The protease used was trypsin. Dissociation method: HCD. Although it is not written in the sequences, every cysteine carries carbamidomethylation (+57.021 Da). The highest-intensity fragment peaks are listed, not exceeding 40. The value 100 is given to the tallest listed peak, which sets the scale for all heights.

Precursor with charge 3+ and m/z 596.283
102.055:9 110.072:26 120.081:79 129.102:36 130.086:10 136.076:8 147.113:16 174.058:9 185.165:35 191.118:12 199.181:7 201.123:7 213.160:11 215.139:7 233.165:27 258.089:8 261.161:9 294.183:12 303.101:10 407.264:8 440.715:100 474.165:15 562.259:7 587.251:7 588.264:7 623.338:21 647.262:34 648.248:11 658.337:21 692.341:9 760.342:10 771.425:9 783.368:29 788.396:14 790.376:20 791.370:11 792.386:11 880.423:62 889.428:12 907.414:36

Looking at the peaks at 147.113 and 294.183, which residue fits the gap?
For a gap of 147.070, the match is phenylalanine (F), with residue mass 147.068.

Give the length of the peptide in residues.
The peptide is 16 residues long.

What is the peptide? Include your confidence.
FLKGDSSGDPCTDLFK (confident, 99%)

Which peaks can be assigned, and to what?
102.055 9 n/a
110.072 26 n/a
120.081 79 imm(F)
129.102 36 y1-H2O
130.086 10 y1-NH3
136.076 8 n/a
147.113 16 y1
174.058 9 n/a
185.165 35 n/a
191.118 12 n/a
199.181 7 n/a
201.123 7 n/a
213.160 11 n/a
215.139 7 n/a
233.165 27 a2
258.089 8 PC internal
261.161 9 b2
294.183 12 y2
303.101 10 n/a
407.264 8 y3
440.715 100 y7²⁺
474.165 15 DPCT internal
562.259 7 n/a
587.251 7 PCTDL internal
588.264 7 n/a
623.338 21 y5
647.262 34 n/a
648.248 11 n/a
658.337 21 n/a
692.341 9 n/a
760.342 10 n/a
771.425 9 n/a
783.368 29 y6
788.396 14 n/a
790.376 20 n/a
791.370 11 n/a
792.386 11 b8
880.423 62 y7
889.428 12 n/a
907.414 36 b9

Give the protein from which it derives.
TP53-regulated inhibitor of apoptosis 1 (TRIAP1, O43715), residues 27 to 42.

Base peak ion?
The ion y7²⁺ accounts for m/z 440.715: the last 7 residues (PCTDLFK), charge 2+.